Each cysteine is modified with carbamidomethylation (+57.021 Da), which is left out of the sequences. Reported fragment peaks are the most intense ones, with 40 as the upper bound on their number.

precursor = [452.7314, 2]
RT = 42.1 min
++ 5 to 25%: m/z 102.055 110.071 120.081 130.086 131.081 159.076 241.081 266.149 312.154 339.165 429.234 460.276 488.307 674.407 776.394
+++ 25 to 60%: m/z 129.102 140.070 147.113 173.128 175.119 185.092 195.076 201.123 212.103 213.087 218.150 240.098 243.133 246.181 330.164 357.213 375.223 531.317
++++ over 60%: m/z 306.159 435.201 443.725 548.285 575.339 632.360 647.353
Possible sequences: {"QEVLEMR": "very high, 98%"}
Formula: C37H65N11O13S
Theoretical neutral mass: 903.4484 Da
Error: -0.2 ppm
Share of listed intensity explained: 37%
Backbone bonds with an ion: 6 of 6
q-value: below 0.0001
Order not shown by the fragments: none
Peak labels: 102.055 is Imm-E, 175.119 is y1, 240.098 is b2-H2O, 241.081 is b2-NH3, 306.159 is y2, 339.165 is b3-H2O, 435.201 is y3, 443.725 is precursor-H2O++, 548.285 is y4, 647.353 is y5, 776.394 is y6
Likely co-fragmented peptide: ETVSIEVK (2+), giving 147.113 is y1, 246.181 is y2, 330.164 is b3, 375.223 is y3, 488.307 is y4, 575.339 is y5, 674.407 is y6

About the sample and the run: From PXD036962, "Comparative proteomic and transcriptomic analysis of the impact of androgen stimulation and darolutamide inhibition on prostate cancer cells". Sampled organism(s): Homo sapiens. Sample details: strain: VCaP; material: prostate cancer cell line. Enzyme: trypsin. Instrument: Q Exactive Plus; fragmentation: HCD.